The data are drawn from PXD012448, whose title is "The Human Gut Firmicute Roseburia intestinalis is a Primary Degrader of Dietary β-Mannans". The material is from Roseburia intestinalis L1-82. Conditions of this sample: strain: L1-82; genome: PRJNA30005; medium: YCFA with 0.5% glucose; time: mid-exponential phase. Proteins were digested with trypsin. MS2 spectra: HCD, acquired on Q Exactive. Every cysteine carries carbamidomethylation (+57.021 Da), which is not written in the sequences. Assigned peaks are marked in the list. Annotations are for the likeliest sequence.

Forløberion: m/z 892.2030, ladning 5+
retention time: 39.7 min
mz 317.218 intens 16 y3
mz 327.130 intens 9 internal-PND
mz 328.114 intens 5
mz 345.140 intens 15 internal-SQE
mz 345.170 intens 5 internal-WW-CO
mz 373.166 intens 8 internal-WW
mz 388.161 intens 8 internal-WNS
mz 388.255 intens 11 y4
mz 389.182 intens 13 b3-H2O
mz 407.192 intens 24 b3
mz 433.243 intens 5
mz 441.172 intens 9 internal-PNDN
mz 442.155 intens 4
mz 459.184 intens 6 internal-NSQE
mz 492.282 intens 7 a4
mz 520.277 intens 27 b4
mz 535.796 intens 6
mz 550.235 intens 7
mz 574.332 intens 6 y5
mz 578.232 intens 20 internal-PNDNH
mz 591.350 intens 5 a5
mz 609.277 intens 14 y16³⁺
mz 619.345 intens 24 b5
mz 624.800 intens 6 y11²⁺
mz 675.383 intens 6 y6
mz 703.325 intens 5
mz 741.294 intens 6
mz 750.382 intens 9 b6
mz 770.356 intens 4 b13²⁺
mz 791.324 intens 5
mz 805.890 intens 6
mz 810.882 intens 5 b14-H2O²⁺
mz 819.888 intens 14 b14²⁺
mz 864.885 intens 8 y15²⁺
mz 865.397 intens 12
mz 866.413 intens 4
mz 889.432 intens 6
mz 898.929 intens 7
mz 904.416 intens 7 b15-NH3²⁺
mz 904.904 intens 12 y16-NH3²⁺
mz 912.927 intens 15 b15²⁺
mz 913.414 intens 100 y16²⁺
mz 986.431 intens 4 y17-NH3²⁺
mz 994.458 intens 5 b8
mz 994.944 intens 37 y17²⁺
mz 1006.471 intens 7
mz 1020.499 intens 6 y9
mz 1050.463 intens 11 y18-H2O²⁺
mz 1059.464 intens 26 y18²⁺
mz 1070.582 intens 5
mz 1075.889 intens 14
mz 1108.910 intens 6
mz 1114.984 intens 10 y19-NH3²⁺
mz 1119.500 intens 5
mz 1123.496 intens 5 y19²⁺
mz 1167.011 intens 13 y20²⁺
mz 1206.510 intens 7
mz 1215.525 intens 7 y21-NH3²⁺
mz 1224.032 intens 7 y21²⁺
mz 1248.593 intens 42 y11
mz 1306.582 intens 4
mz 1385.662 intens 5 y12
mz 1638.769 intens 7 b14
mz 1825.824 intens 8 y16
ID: DKYIVMDENSKDTVWWNSQEYPNDNHPMSEETWAAVK
Estimated confidence: secure, 99%
Mass error: +2.2 ppm | Bonds covered: 22 of 36 | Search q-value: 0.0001 | Taxon: Roseburia intestinalis | Measured neutral mass: 4455.979 Da